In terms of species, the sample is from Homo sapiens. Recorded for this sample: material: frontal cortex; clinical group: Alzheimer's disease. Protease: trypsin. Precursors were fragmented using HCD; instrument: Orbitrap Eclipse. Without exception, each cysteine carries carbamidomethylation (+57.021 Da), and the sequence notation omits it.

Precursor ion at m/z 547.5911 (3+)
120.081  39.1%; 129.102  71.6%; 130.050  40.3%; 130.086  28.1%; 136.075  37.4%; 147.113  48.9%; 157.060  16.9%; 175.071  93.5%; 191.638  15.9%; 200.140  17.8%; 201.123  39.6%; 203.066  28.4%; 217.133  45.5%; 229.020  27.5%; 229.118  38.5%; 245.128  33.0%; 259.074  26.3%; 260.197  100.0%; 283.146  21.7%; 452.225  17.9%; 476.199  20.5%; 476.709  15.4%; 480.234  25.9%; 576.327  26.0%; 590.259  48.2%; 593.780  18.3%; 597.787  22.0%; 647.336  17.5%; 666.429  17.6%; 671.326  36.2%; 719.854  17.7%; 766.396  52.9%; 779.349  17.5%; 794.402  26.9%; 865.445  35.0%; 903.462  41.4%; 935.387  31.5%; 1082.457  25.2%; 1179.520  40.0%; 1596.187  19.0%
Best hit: DSPFYQHYDLDLK
Confidence: firm, 99%
Runners-up: none
Chemical formula: C76H105N17O24
Intensity explained: 58%
Measured neutral mass: 1639.751 Da
Order not fixed by the main ion series: D1-S2, Y5-Q6, Y8-D11
What each peak is: y1 +K at 147.113; y2 +L at 260.197; y6 at 766.396; y7 +H at 903.462; y9++ +YQ at 597.787; y10++ +F at 671.326; y11++ +P at 719.854; b2 +DS at 203.066; y1-H2O at 129.102; y1-NH3 at 130.086; a2 at 175.071; internal DL-CO at 201.123; internal PF-CO at 217.133; internal DL at 229.118; internal PF at 245.128; immonium F at 120.081; immonium Y at 136.075